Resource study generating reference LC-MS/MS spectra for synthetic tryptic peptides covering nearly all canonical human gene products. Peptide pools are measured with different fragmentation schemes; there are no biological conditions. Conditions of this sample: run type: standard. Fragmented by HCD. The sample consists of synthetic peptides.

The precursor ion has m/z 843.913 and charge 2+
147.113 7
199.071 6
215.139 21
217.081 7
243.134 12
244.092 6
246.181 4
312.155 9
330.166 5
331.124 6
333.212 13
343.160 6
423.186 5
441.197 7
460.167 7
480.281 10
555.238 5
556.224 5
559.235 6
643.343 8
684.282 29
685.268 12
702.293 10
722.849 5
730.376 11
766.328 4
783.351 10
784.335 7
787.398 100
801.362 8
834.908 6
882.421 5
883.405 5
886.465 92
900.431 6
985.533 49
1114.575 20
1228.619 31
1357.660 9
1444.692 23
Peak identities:
| m/z | ion |
|---|---|
| 147.11 | y(1) +K |
| 246.18 | y(2) +V |
| 333.21 | y(3) +S |
| 480.28 | y(4) +F |
| 643.34 | y(5) +Y |
| 730.38 | y(6) +S |
| 787.40 | y(7) +G |
| 886.47 | y(8) +V |
| 985.53 | y(9) +V |
| 1114.58 | y(10) +E |
| 1228.62 | y(11) +N |
| 1357.66 | y(12) +E |
| 1444.69 | y(13) +S |
| 722.85 | y(13)^2 |
| 243.13 | b(2) +EL |
| 330.17 | b(3) +S |
| 702.29 | b(6) +ENE |
| 801.36 | b(7) +V |
| 900.43 | b(8) +V |
| 312.16 | b(3)-H2O |
| 441.20 | b(4)-H2O |
| 555.24 | b(5)-H2O |
| 556.22 | b(5)-NH3 |
| 684.28 | b(6)-H2O |
| 685.27 | b(6)-NH3 |
| 783.35 | b(7)-H2O |
| 784.34 | b(7)-NH3 |
| 882.42 | b(8)-H2O |
| 883.41 | b(8)-NH3 |
| 215.14 | a(2) |
| 834.91 | prec-H2O^2 |
| 199.07 | int. SE-H2O |
| 217.08 | int. SE |
| 244.09 | int. EN |
| 331.12 | int. SEN |
| 343.16 | int. NEV |
| 460.17 | int. SENE |
Possible peptides:
  ELSENEVVGSYFSVK: 99%
Explained intensity: 97%; Cleavages seen: 13 of 14; Order taken from the database: E1-L2